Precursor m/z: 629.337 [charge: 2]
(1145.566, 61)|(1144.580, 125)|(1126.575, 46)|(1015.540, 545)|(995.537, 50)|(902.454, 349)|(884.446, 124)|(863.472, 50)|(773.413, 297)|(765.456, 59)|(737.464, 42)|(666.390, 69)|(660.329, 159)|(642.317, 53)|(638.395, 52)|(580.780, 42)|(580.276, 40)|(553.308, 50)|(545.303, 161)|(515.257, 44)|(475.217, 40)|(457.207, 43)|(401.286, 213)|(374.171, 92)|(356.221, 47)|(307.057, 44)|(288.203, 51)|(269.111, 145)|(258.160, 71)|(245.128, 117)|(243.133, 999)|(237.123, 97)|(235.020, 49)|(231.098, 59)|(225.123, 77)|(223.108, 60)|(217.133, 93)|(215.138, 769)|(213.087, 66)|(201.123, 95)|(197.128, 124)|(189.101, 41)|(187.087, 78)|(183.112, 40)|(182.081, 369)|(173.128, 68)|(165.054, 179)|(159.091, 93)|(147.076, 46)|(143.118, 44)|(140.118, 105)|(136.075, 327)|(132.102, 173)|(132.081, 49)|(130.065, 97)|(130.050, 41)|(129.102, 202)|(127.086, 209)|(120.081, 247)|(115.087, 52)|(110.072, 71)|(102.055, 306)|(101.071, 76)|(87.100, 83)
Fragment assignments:
243.133	b2
215.138	a2
1015.540	y8
902.454	y7
102.055	imm. E
773.413	y6
132.102	y1
545.303	y4
660.329	y5
1144.580	y9
884.446	y7-H2O
225.123	b2-H2O
101.071	imm. Q
642.317	y5-H2O
356.221	b3
1126.575	b9
Potential peptides: {"IEIELDRQEL": "very strong, 99%"}
Calculated mass: 1256.6612 Da; Share of listed intensity explained: 49%; Source protein: Ankyrin repeat domain-containing protein 40 (ANKRD40, Q6AI12); Taxon: Homo sapiens; Measured neutral mass: 1256.659 Da; Stretches of unproven order: R7-E9

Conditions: In terms of species, the sample is from Homo sapiens. Sample details: material: kidney tumour tissue; clinical group: renal cell carcinoma; extract: HLA class I immunopeptides (W6/32 immunoprecipitation); fraction: 5. These are peptides measured without any protease digest. Spectra from Q Exactive HF.